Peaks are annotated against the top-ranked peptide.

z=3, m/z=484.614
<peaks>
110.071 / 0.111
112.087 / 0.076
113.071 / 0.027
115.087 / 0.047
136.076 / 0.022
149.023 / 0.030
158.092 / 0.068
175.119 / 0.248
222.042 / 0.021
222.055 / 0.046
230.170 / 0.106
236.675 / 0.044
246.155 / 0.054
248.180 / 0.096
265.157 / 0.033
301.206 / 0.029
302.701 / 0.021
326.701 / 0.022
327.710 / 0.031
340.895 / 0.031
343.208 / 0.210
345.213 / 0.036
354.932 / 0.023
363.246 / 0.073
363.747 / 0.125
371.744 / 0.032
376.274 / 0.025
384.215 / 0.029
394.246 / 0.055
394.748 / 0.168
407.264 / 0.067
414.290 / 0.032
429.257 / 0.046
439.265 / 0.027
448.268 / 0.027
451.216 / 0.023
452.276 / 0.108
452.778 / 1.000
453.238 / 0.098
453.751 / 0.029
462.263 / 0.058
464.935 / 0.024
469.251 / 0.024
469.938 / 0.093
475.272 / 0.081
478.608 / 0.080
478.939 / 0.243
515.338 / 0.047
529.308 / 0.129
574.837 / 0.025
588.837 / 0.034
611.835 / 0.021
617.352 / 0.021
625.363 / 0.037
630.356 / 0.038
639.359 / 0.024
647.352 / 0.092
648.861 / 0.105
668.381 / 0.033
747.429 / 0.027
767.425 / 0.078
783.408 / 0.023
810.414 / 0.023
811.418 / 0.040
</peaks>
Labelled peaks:
175.119  y1
529.308  y5
265.157  y5 2+
343.208  y6 2+
469.251  y8 2+
301.206  b1
414.290  b2
515.338  b3
326.701  b4 2+
767.425  b5
384.215  b5 2+
462.263  b6 2+
588.837  b9 2+
639.359  b10 2+
158.092  y1-NH3
668.381  y6-NH3
783.408  y7-NH3
453.751  b6-NH3 2+
630.356  b10-H2O 2+
478.608  parent-H2O 3+
478.939  parent-NH3 3+
110.071  imm H
112.087  imm R-NH3
230.170  cleaved tag
Assignment: [+229.1629]-AITHDRPGVTR
P(correct): 0.99
Mods: a TMT 6/10/11-plex tag on the N-terminus | Protein match: GTPase Der (der, A0ABX6NJX6) | Organism: Oceanidesulfovibrio marinus | Order not shown by the fragments: P7-V9

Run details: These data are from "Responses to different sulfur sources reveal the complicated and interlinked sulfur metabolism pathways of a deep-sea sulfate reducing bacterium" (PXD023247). Derived from Oceanidesulfovibrio marinus. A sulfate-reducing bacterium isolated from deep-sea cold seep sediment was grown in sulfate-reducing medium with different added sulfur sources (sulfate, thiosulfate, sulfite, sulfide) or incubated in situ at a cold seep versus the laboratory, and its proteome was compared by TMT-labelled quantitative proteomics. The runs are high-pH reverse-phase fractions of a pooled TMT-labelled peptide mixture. Proteins were subjected to digestion with trypsin. MS/MS on Q Exactive Plus, fragmentation by HCD.